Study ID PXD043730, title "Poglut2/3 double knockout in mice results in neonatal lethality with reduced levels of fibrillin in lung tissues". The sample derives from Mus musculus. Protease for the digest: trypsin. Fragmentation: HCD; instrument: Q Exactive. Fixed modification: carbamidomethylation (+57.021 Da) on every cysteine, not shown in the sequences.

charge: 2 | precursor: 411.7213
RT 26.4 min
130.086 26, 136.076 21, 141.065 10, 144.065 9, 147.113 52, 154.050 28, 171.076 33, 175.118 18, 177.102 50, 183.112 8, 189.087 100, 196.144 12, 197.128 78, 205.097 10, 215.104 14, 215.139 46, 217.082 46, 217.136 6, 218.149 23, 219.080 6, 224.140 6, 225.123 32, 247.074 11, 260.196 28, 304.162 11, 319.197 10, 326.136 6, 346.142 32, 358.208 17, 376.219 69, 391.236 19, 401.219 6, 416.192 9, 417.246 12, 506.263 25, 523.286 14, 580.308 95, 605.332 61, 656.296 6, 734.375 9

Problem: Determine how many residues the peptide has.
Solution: Peptide length = 8 residues.

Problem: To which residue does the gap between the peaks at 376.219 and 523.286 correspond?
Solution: Delta = 147.067; match: phenylalanine (F) (residue mass 147.068).

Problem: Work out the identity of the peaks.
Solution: 130.086 = y1-NH3, 147.113 = y1, 215.139 = a2, 218.149 = y2, 225.123 = b2-H2O, 319.197 = y3, 358.208 = y4-H2O, 376.219 = y4, 506.263 = y5-NH3, 523.286 = y5, 580.308 = y6

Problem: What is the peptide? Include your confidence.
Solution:
1. ELGFGTAK 0.99

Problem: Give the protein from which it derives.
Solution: Lysyl oxidase homolog 2 (Loxl2, P58022), residues 369 to 376.